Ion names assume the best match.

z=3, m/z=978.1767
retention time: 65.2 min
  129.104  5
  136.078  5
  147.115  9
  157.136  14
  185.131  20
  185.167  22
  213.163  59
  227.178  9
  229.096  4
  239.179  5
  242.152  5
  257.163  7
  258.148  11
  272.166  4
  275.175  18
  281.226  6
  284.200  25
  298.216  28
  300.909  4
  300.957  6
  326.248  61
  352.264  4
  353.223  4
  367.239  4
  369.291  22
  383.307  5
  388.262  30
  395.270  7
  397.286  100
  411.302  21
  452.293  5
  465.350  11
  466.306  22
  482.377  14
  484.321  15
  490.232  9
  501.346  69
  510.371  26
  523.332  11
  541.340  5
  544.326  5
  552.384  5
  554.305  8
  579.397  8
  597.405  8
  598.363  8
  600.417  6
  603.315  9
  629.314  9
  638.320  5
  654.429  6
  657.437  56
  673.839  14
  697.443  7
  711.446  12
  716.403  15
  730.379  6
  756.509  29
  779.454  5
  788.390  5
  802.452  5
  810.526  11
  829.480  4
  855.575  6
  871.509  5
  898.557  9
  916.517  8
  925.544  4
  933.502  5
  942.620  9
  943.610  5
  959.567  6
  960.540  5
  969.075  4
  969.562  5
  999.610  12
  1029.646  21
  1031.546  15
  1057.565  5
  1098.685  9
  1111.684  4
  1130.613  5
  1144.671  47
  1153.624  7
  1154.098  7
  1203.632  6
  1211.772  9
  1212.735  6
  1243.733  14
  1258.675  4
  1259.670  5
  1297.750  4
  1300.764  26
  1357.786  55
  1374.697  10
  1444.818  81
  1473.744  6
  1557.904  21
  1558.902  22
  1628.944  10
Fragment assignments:
136.078	Imm-Y
490.232	y(4)
603.315	y(5)
629.314	b(10)-H2O^2
638.320	b(10)^2
673.839	b(11)^2
716.403	y(6)
730.379	b(12)^2
788.390	b(6)
829.480	y(7)
916.517	y(8)
1031.546	y(9)
1130.613	y(10)
1259.670	y(11)
1374.697	y(12)
1473.744	y(13)
What it could be:
1) EQM(+15.99)VQRPLNYAIVDEVDSILIDEAR, probability 90%
Elemental formula: C126H206N34O44S; Theoretical neutral mass: 2931.4648 Da; Share of listed intensity explained: 9%; Bond coverage: 13 of 24; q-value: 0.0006; Neutral mass: 2931.508 Da

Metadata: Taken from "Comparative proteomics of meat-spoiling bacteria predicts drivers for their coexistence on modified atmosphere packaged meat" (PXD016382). The sample: material: bacterial cells; medium: meat simulation medium; time: exponential growth phase. Digested with trypsin. Fragment spectra were generated by HCD and measured on Q Exactive HF-X.